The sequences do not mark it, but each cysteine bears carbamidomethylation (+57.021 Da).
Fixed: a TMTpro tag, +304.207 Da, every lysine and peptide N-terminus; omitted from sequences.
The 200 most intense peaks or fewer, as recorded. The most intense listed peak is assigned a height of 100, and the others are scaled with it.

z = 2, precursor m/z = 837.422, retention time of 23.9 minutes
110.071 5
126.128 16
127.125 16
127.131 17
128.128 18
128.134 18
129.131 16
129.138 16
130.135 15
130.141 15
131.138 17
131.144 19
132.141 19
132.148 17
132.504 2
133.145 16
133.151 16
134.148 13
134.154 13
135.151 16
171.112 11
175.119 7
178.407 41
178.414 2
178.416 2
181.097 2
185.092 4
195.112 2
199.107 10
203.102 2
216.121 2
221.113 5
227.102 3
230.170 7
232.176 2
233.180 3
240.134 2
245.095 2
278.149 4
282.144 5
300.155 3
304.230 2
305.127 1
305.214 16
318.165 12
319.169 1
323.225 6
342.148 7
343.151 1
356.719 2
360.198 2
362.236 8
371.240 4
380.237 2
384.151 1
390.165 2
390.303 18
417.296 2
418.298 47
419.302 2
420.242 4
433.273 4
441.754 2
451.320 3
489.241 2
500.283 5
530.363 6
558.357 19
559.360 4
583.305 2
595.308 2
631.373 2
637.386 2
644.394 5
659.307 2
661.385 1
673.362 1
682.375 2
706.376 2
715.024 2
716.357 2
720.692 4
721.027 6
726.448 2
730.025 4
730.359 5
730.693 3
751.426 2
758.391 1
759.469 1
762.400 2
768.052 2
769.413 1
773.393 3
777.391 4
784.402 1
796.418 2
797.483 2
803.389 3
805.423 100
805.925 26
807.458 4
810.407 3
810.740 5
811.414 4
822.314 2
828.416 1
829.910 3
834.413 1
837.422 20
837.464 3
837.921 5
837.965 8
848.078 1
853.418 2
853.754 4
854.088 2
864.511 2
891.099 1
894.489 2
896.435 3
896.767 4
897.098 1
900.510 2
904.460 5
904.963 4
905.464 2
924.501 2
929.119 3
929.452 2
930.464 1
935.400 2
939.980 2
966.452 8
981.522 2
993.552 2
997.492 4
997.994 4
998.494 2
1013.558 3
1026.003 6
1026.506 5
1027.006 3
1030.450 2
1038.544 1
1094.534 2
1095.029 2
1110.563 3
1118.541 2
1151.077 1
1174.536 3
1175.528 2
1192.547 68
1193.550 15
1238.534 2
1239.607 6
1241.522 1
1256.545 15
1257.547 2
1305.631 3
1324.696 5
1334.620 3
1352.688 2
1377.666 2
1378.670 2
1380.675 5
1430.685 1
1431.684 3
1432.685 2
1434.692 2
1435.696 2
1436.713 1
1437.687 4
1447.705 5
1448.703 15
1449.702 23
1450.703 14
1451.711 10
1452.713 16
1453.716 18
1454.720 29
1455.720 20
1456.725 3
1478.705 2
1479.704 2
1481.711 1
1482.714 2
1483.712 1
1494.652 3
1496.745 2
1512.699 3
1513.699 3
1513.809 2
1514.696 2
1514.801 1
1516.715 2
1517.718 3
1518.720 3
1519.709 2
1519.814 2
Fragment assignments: 175.119: y1, 1030.450: y8, 1256.545: y10, 418.298: b1, 644.394: b3, 807.458: b4, 894.489: b5, 981.522: b6, 1110.563: b7, 1239.607: b8, 1352.688: b9, 305.127: y2-NH3, 371.240: y3-CH4SO, 500.283: y4-CH4SO, 716.357: y6-CH4SO, 803.389: y7-CH4SO, 966.452: y8-CH4SO, 1192.547: y10-CH4SO, 1238.534: y10-H2O, 1481.711: b10-H2O, 390.303: a1, 1324.696: a9, 805.423: precursor-CH4SO²⁺, 828.416: precursor-H2O²⁺, 837.422: precursor²⁺, 305.214: intact tag, 126.128: reporter ion, 127.125: reporter ion, 127.131: reporter ion, 128.128: reporter ion, 128.134: reporter ion, 129.131: reporter ion, 129.138: reporter ion, 130.135: reporter ion, 130.141: reporter ion, 131.138: reporter ion, 131.144: reporter ion, 132.141: reporter ion, 132.148: reporter ion, 133.145: reporter ion, 133.151: reporter ion, 134.148: reporter ion, 134.154: reporter ion, 135.151: reporter ion, 419.302: b1 M+1, 805.925: precursor-CH4SO²⁺ M+1, 837.921: precursor²⁺ M+1, 1193.550: y10-CH4SO M+1, 1257.547: y10 M+1, 1482.714: b10-H2O M+1, 1483.712: b10-H2O M+2
Possible identities: {"LPEYSSEEIM[Oxidation]R": 0.90}
Formula: C66[13C]7H117N15[15N]2O25S; Monoisotopic mass: 1672.8303 Da; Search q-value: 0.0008; Protein: E3 ubiquitin-protein ligase HECTD1 (HECTD1, Q9ULT8); Taxon: Homo sapiens; Stretches of unproven order: P2-E3
Probably mixed in: QPTVTSVCSETSQELAEGQR (3+, m/z 837.75): 360.198: y3, 489.241: y4, 631.373: b3, 673.362: y6, 930.464: y8, 1118.541: y10, 1334.620: y12, 1494.652: y13

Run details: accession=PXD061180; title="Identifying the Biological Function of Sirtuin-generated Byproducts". Sample species: Homo sapiens. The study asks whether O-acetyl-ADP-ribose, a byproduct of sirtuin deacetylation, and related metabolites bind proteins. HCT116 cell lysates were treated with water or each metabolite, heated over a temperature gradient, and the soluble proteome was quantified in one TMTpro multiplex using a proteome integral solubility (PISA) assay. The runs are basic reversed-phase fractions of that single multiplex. Recorded for this sample: strain: HCT116; material: cell lysate; extract: soluble fraction after 48-58 °C heat gradient; multiplexed treatments: water control, O-acetyl-ADP-ribose, ADP-ribose, nicotinamide, NAD, AMP (1 mM each). Protease for the digest: trypsin. MS2 spectra: HCD, acquired on Orbitrap Fusion Lumos.